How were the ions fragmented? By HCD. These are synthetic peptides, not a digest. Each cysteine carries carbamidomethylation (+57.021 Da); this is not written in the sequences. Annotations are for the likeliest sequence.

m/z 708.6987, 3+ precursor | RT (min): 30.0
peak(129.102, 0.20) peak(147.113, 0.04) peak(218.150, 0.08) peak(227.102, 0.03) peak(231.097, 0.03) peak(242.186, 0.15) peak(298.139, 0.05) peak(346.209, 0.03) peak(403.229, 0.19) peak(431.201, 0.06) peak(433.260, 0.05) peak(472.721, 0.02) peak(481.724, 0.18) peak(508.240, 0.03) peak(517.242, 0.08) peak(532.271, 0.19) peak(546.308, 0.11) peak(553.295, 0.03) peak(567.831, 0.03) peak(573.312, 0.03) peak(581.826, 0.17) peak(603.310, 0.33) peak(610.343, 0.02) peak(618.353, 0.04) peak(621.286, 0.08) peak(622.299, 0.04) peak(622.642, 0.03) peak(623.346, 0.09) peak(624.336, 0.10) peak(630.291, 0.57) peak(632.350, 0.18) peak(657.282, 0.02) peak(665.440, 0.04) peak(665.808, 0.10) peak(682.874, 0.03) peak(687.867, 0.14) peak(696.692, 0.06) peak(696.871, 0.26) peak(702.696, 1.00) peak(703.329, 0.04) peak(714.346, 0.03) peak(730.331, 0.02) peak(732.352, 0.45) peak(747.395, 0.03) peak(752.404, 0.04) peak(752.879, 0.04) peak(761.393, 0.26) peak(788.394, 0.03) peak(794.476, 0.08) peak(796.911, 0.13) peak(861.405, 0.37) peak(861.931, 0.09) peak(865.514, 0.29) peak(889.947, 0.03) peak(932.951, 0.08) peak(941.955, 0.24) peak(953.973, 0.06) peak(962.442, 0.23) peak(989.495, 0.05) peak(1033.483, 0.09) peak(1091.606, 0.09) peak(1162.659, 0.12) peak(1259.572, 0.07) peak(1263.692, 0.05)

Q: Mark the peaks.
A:
147.11: y1+
218.15: y2+
346.21: y3+
403.23: y4+
532.27: y5+
603.31: y6+
732.35: y7+
431.20: y8++
962.44: y9+
481.72: y9++
1033.48: y10+
517.24: y10++
1259.57: y12+
630.29: y12++
665.81: y13++
730.33: y14++
941.96: y18++
242.19: b2+
665.44: b6+
794.48: b7+
865.51: b8+
433.26: b8++
1091.61: b10+
546.31: b10++
581.83: b11++
1263.69: b12+
632.35: b12++
696.87: b13++
761.39: b14++
796.91: b15++
889.95: b17++
953.97: b18++
989.50: b19++
129.10: y1-H2O+
714.35: y7-H2O+
472.72: y9-H2O++
508.24: y10-H2O++
621.29: y12-H2O++
932.95: y18-H2O++
573.31: b11-NH3++
623.35: b12-H2O++
687.87: b13-H2O++
752.88: b14-NH3++
788.39: b15-NH3++
702.70: parent-H2O+++
227.10: int. PE
231.10: int. TE
298.14: int. EAP
553.30: int. PLNVE
624.34: int. PLNVEA

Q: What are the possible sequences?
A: LKPLNVEAPEATEEAEGQAK (0.99)